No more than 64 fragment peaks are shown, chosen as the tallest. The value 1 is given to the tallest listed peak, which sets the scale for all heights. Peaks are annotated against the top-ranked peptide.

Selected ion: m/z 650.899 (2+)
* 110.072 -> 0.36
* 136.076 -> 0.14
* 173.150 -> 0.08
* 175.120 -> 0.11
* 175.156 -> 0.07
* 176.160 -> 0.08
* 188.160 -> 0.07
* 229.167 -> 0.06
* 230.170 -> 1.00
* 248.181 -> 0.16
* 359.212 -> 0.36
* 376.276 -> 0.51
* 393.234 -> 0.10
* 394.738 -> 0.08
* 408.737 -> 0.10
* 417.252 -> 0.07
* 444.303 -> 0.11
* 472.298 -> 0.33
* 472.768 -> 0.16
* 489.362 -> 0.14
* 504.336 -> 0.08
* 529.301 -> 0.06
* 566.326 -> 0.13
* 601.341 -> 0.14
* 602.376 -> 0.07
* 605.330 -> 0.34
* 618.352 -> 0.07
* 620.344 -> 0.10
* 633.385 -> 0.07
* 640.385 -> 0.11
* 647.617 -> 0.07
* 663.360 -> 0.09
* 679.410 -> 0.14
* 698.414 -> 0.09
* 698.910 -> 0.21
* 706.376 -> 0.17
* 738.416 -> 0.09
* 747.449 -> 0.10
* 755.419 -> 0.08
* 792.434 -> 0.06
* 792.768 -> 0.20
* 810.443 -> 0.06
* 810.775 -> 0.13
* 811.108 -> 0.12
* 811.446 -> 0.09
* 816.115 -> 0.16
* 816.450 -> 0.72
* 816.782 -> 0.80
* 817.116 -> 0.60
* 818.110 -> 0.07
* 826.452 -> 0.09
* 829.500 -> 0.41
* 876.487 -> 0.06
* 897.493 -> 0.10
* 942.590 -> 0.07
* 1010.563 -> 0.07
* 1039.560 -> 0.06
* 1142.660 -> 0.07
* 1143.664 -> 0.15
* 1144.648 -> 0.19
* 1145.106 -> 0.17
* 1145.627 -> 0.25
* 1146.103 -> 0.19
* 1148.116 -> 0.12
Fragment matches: 376.276 = y1 +K[TMT6plex], 504.336 = y2 +Q, 633.385 = y3 +E, 829.500 = y5 +PV, 942.590 = y6 +I, 359.212 = b1 +[TMT6plex]-E, 472.298 = b2 +I, 444.303 = a2, 230.170 = tag ion
Best candidate: [TMT6plex]-EIPVEQK[TMT6plex] (confidence 0.95)
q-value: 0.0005; Precursor neutral mass: 1299.783 Da

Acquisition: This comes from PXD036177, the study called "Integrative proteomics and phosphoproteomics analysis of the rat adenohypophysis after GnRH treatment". Organism: Rattus norvegicus. Protease used: trypsin. Tandem mass spectra were obtained on Q Exactive HF by means of HCD fragmentation.